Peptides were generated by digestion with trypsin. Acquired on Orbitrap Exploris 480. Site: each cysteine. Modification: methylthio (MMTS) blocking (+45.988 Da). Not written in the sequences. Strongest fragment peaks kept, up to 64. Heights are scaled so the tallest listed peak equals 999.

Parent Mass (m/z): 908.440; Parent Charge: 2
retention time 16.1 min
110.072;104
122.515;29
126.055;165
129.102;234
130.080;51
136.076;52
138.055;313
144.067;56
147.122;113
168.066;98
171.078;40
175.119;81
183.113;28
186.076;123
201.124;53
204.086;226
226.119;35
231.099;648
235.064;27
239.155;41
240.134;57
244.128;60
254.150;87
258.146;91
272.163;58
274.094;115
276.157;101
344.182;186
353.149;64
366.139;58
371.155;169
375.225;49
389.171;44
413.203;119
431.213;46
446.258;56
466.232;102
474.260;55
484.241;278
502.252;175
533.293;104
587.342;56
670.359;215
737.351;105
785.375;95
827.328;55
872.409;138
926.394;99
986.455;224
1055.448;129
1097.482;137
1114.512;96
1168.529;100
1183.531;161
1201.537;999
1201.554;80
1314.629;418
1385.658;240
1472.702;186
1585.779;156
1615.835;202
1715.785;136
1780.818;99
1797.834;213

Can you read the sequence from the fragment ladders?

The neutral mass is 1814.865 Da for the 2+ precursor at m/z 908.440.

y series, read from the C-terminus, starting from water plus a proton (19.018):
y2 276.157: +257.139 = a gap consistent with E + K, or R + T
y3 375.225: +99.068 = V
y4 446.258: +71.033 = A
y5 533.293: +87.035 = S
y6 670.359: +137.066 = H
y7 785.375: +115.016 = D
y8 872.409: +87.034 = S
y9 986.455: +114.046 = N
y10 1114.512: +128.057 = Q
y11 1201.537: +87.025 = S
y12 1314.629: +113.092 = L/I
y13 1385.658: +71.029 = A
y14 1472.702: +87.044 = S
y15 1585.779: +113.077 = L/I
Step from the final y ion to the whole peptide (MH+): 230.09 = a gap consistent with E + T, or M + V

b-ion ladder, read starting at the N-terminus, from a single proton (1.007):
b2 231.099: +230.092 = a gap consistent with E + T, or M + V
b3 344.182: +113.083 = L/I
b4 431.213: +87.031 = S
b5 502.252: +71.039 = A

Result: (230.092 Da)LSALSQNSDHSAV(257.139 Da), incomplete where a mass is shown. Any L could be I.

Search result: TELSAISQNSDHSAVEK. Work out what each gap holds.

- TE: calculated 230.090, observed 230.092
- EK: calculated 257.138, observed 257.139
The whole peptide comes to 1814.865 Da, against 1814.865 measured.

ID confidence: 99%
Peak labels:
- 110.072: imm(H)
- 129.102: y1-H2O
- 183.113: internal LS-H2O
- 201.124: internal LS
- 231.099: b2
- 254.150: internal LSA-H2O
- 258.146: y2-H2O
- 272.163: internal LSA
- 276.157: y2
- 344.182: b3
- 375.225: y3
- 413.203: b4-H2O
- 431.213: b4
- 446.258: y4
- 484.241: b5-H2O
- 502.252: b5
- 533.293: y5
- 670.359: y6
- 785.375: y7
- 872.409: y8
- 986.455: y9
- 1097.482: y10-NH3
- 1114.512: y10
- 1183.531: y11-H2O
- 1201.537: y11
- 1314.629: y12
- 1385.658: y13
- 1472.702: y14
- 1585.779: y15